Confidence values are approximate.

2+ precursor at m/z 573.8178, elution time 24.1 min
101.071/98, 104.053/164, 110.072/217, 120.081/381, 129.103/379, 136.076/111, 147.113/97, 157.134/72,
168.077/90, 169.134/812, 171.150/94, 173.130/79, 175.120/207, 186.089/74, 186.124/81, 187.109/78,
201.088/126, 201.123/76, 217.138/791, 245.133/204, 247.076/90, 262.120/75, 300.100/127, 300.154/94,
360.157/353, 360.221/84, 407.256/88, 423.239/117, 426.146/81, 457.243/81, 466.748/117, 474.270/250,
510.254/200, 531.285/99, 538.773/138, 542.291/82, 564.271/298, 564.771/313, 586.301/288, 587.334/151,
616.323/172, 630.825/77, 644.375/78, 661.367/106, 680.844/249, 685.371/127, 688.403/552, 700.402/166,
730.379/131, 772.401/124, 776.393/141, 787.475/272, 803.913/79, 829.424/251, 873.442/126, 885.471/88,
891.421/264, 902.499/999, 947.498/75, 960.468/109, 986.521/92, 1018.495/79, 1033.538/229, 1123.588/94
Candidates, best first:
#1 LMDVTINNVK [0.99]
Chemical formula: C49H87N13O16S
Calculated mass: 1145.6114 Da
Precursor error: +8.4 ppm
Backbone bonds with an ion: 7 of 9
From protein: 2-hydroxyacid dehydrogenase, D-isomer specific (MMP0870, Q6LYW5)
Protein positions: 296-305
Precursor neutral mass: 1145.621 Da
Assigned peaks: 104.053 M immonium, 129.103 y(1)-H2O, 147.113 y(1), 217.138 a(2), 245.133 b(2), 360.157 b(3), 360.221 y(3), 457.243 y(4)-NH3, 474.270 y(4), 688.403 y(6), 787.475 y(7), 885.471 y(8)-NH3, 902.499 y(8), 1033.538 y(9)

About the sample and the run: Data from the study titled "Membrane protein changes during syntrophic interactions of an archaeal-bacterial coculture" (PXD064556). Species in the dataset: Nitratidesulfovibrio vulgaris str. Hildenborough and Methanococcus maripaludis S2. The peptides result from digestion with trypsin. Fragmentation: HCD; instrument: Orbitrap Exploris 480.